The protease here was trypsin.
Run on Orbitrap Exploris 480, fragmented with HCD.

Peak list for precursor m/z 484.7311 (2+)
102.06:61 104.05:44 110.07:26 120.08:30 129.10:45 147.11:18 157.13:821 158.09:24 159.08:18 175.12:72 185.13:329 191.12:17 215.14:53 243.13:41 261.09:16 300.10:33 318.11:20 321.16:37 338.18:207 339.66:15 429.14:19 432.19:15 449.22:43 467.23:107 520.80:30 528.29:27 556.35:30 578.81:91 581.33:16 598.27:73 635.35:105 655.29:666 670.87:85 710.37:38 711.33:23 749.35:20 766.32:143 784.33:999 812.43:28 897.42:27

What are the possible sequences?
ALEGMEYR (confidence 99%)

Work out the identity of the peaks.
y6 = 784.33 | a2 = 157.13 | y5 = 655.29 | b2 = 185.13 | y2 = 338.18 | y6-H2O = 766.32 | y3 = 467.23 | y4 = 598.27 | y1 = 175.12 | imm. E = 102.06 | int LE-CO = 215.14 | imm. M = 104.05 | y7++ = 449.22 | int LE = 243.13 | y2-NH3 = 321.16 | int EGM-H2O = 300.10 | y7 = 897.42 | y1-NH3 = 158.09 | int EGM = 318.11 | int ME = 261.09

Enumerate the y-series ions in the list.
y1, y2, y3, y4, y5, y6 and y7.

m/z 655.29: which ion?
It is y5 at m/z 655.29: the last 5 residues (GMEYR), charge 1+.

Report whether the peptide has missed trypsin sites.
Count: 0.

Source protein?
Pyruvate:ferredoxin oxidoreductase (DEACI_1060, A0A8S0XVN2), residues 732 to 739.